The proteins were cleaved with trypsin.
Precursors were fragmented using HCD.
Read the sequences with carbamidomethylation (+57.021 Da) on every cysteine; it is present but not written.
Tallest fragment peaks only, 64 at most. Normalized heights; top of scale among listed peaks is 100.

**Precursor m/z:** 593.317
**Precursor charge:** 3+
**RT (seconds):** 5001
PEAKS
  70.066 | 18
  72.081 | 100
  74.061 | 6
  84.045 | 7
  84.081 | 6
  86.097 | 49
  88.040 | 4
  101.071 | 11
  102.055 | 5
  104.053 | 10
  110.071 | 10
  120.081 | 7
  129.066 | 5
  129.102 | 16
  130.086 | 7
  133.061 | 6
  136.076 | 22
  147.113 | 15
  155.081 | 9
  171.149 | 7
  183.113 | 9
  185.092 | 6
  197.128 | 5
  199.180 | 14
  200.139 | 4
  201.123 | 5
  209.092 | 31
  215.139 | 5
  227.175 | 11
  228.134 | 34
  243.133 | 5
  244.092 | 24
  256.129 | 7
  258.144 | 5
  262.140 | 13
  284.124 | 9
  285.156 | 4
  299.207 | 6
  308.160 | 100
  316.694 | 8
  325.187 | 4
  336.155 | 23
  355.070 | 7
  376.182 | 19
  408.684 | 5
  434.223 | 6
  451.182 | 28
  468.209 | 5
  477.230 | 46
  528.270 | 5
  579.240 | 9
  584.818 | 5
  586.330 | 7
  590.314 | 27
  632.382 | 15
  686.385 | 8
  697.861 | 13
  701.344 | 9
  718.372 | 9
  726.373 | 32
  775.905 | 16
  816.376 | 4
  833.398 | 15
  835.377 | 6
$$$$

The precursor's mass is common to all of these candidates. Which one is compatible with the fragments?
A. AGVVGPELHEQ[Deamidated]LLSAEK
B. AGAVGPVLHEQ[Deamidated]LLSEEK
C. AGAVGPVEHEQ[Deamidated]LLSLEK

Candidate A. b and y ion matches: 10 for A, 3 for B and 3 for C.

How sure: high, 99%
Peak annotations: 147.113: y1, 74.061: y1^2, 434.223: y4, 528.270: y9^2, 584.818: y10^2, 697.861: y12^2, 726.373: y13^2, 775.905: y14^2, 129.066: b2, 228.134: b3, 129.102: y1-18, 130.086: y1-17, 258.144: y2-18, 101.071: a2, 200.139: a3, 284.124: int(GPE), 70.066: immonium P, 72.081: immonium V, 84.045: immonium E-18, 84.081: immonium K-17, 86.097: immonium L/I, 102.055: immonium E, 110.071: immonium H